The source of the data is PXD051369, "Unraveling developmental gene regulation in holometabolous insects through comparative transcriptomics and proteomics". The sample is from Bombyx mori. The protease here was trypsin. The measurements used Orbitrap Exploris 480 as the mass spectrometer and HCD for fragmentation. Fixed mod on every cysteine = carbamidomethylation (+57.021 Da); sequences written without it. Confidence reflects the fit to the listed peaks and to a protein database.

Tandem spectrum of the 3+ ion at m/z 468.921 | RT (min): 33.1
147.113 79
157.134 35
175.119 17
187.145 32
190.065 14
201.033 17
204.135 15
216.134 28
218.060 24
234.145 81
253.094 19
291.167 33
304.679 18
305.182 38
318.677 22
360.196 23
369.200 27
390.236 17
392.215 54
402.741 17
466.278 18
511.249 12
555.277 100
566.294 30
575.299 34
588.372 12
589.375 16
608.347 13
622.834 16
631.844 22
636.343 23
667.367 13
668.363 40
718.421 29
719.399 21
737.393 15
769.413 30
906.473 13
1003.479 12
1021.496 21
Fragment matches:
147.113 y1 +K
234.145 y2 +S
305.182 y3 +A
392.215 y4 +S
555.277 y5 +Y
668.363 y6 +I
769.413 y7 +T
906.473 y8 +H
1021.496 y9 +D
511.249 y9²⁺
575.299 y10²⁺ +K
631.844 y11²⁺ +L
667.367 y12²⁺ +A
636.343 b6
318.677 b6²⁺
737.393 b7 +T
369.200 b7²⁺
216.134 y2-H2O
1003.479 y9-H2O
566.294 y10-H2O²⁺
622.834 y11-H2O²⁺
360.196 b7-H2O²⁺
253.094 int(DH)
Shortlist: {"AALKDHTIYSASK": "99%"}
Modifications: none
Elemental formula: C62H101N17O20
Explained intensity: 68%
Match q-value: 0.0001
Protein match: Ketoreductase domain-containing protein (A0A8R1WJE0)
Position in protein: 141-153
Order not fixed by the main ion series: none